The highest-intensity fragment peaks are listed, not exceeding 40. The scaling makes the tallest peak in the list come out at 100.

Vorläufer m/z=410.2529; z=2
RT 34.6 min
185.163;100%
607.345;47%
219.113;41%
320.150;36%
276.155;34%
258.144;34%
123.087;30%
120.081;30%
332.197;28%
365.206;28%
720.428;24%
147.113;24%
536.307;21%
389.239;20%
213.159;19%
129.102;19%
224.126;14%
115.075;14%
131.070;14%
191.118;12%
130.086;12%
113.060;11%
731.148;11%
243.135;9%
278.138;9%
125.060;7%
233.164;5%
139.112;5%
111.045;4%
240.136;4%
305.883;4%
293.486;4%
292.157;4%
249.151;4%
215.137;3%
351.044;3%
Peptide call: VLAFLEK (99%)
Modifications: none | Formula: C40H66N8O10 | Calculated mass: 818.4902 Da | Explained intensity: 70% | Cleavages seen: 6 of 6 | Protein's organism: Pyrococcus furiosus
Identified fragments:
185.163;100% <a2>
607.345;47% <y5>
219.113;41% <int. AF>
320.150;36% <unknown>
276.155;34% <y2>
258.144;34% <y2-H2O>
123.087;30% <unknown>
120.081;30% <Imm-F>
332.197;28% <int. LAF>
365.206;28% <unknown>
720.428;24% <y6>
147.113;24% <y1>
536.307;21% <y4>
389.239;20% <y3>
213.159;19% <b2>
129.102;19% <y1-H2O>
224.126;14% <unknown>
115.075;14% <unknown>
131.070;14% <unknown>
191.118;12% <int. AF-CO>
130.086;12% <y1-NH3>
113.060;11% <unknown>
731.148;11% <unknown>
243.135;9% <int. LE>
278.138;9% <unknown>
125.060;7% <unknown>
233.164;5% <unknown>
139.112;5% <unknown>
111.045;4% <unknown>
240.136;4% <unknown>
305.883;4% <unknown>
293.486;4% <unknown>
292.157;4% <unknown>
249.151;4% <unknown>
215.137;3% <int. LE-CO>
351.044;3% <unknown>

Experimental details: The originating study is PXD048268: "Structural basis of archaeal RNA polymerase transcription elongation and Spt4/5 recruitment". The sample material stems from Pyrococcus furiosus. Recorded for this sample: material: His-tag affinity eluate from cell lysate; genotype: His-tagged rpoD (RNA polymerase subunit D); treatment: pulldown bait: His-tagged RNA polymerase; time: 12 hours growth; medium: half-strength SME with yeast extract, peptone, pyruvate; setting: 95 °C, anaerobic. Digestion of the proteins employed trypsin. MS instrument: Q Exactive HF.